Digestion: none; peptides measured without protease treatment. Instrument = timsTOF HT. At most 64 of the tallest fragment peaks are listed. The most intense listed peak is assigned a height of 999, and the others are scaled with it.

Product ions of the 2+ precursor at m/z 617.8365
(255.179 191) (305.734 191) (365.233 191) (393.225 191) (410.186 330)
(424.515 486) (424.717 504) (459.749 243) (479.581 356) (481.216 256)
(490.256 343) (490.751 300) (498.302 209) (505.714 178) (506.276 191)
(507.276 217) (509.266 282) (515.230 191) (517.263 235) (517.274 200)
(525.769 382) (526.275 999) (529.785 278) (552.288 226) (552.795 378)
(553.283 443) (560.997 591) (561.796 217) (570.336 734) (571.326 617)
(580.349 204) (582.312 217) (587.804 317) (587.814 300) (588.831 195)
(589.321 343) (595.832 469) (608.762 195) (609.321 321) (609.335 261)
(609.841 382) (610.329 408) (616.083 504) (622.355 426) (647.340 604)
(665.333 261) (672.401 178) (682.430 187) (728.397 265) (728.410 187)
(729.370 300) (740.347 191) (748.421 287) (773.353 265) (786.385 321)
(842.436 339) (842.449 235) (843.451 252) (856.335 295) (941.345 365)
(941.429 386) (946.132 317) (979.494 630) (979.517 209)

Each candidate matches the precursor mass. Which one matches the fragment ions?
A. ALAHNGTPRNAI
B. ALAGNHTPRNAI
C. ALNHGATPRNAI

The answer is A. Matches among the b and y ions: 12 for A, 8 for B and 6 for C.

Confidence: 99%
Peak assignments:
mz,ion
393.225,b4+
459.749,b9++
490.256,y9++
507.276,b5+
517.263,y10-NH3++
525.769,y10++
552.288,b11++
570.336,y5+
582.312,y11++
609.321,precursor-NH3++
665.333,b7+
728.410,y7+
842.449,y8+
843.451,y8+ isotope
979.517,y9+